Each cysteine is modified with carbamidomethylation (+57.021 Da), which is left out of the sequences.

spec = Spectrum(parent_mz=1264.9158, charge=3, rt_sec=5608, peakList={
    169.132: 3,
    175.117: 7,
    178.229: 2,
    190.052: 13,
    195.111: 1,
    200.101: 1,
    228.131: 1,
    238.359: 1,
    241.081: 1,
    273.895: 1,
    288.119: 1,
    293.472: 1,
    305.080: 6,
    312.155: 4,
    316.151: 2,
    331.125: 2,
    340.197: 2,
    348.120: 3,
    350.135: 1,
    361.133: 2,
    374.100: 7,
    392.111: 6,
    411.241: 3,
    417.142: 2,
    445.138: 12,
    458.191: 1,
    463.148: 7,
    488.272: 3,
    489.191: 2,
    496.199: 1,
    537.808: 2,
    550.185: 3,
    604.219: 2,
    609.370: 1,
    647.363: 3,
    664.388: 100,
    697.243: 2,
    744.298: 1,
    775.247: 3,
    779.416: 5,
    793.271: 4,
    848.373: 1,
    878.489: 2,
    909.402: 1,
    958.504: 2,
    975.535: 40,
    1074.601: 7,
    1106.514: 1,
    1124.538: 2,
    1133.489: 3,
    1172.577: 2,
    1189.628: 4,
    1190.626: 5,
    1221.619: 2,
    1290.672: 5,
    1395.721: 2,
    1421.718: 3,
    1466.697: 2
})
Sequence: [Acetyl]-M[Oxidation]DSASQDINLNSPNKGVLS[Phospho]DFMTDVPVDPGVVHR [0.65]; [Acetyl]-M[Oxidation]DSASQDINLNS[Phospho]PNKGVLSDFMTDVPVDPGVVHR [0.35]
The peaks do not settle the modification site.
From protein: Tumor protein D54 (Tpd52l2, Q9CYZ2); Taxon: Mus musculus; Neutral mass: 3791.726 Da
Annotated peaks (best match): 175.117 y1+, 190.052 b1+, 241.081 b2-CH4SO+, 305.080 b2+, 312.155 internal DVP, 316.151 internal TDV, 331.125 internal SQD, 340.197 internal PNK, 348.120 internal MTD, 361.133 internal DSAS, 374.100 b3-H2O+, 392.111 b3+, 411.241 y3+, 445.138 b4-H2O+, 463.148 b4+, 488.272 y9++, 537.808 y10++, 550.185 b5+, 609.370 internal PNKGVL, 647.363 y6-NH3+, 664.388 y6+, 775.247 b7-H2O+, 779.416 y7+, 793.271 b7+, 878.489 y8+, 958.504 y9-NH3+, 975.535 y9+, 1074.601 y10+, 1124.538 y20++, 1133.489 b10+, 1172.577 y21-H2O++, 1189.628 y11+, 1190.626 y11+ 13C, 1290.672 y12+, 1421.718 y13+

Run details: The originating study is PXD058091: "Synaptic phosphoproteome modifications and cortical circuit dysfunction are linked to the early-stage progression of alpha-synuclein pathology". The sample comes from Mus musculus. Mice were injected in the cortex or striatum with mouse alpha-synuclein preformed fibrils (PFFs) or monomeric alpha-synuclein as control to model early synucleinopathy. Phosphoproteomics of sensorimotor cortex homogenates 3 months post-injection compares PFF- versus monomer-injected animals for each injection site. The sample was digested using trypsin. For these measurements the instrument was Orbitrap Fusion Lumos and fragmentation was done by HCD.